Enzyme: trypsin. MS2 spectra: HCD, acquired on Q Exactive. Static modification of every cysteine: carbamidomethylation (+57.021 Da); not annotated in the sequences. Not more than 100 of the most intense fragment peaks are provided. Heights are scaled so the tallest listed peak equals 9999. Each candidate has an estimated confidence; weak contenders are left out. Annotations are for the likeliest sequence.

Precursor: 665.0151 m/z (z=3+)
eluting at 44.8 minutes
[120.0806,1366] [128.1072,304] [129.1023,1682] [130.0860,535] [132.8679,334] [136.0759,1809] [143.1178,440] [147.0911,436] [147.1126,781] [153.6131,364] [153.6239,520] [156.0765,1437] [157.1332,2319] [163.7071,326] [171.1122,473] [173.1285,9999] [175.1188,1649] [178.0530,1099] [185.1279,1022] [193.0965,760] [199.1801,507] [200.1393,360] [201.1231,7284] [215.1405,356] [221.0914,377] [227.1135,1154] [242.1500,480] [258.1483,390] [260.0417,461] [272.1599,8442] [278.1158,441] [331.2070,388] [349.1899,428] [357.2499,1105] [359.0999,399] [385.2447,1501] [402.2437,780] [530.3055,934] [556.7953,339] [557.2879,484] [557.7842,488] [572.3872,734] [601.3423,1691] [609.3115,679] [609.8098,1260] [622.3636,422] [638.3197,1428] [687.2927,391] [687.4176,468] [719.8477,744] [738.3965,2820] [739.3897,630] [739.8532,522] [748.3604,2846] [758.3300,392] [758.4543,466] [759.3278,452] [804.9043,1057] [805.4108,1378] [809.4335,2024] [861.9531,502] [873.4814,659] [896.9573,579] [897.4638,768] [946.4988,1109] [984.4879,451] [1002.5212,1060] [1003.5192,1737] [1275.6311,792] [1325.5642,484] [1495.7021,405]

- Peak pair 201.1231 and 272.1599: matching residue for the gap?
  Peak-to-peak difference 71.0368; matches alanine (A), residue mass 71.0371.

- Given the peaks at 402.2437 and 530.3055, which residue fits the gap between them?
  It works out to 128.0618, which fits glutamine (Q) (residue mass 128.0586).

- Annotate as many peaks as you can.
  173.1285 (a2) | 272.1599 (b3) | 201.1231 (b2) | 748.3604 (y14++) | 738.3965 (y6) | 157.1332 (internal-AI-CO) | 809.4335 (y7) | 136.0759 (immonium Y) | 1003.5192 (y9) | 601.3423 (y5) | 175.1188 (y1) | 385.2447 (b4) | 638.3197 (y12++) | 805.4108 (y15++ M+1) | 609.8098 (y11++) | 946.4988 (y8) | 357.2499 (a4) | 804.9043 (y15++) | 185.1279 (internal-AI) | 530.3055 (y4) | 1275.6311 (y12) | 402.2437 (y3) | 897.4638 (y17++ M+1) | 193.0965 (internal-GY-CO) | 719.8477 (y13++) | 896.9573 (y17++) | 739.8532 (y14-NH3++) | 557.7842 (y10-NH3++) | 171.1122 (internal-VA) | 278.1158 (internal-GYG) | 143.1178 (internal-VA-CO) | 1495.7021 (y14) | 221.0914 (internal-GY)

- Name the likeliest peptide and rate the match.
  1. TVAIIGYGSQGHAHAQNLR, probability 99%

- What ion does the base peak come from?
  Peak m/z 173.1285 -> a2: the first 2 residues (TV), charge 1+, minus CO.

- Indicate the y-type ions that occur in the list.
  y1, y3, y4, y5, y6, y7, y8, y9, y11, y12, y13, y14, y15 and y17.

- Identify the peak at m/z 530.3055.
  The signal at m/z 530.3055 corresponds to y4, namely the last 4 residues (QNLR), charge 1+.

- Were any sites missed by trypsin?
  Missed sites: 0.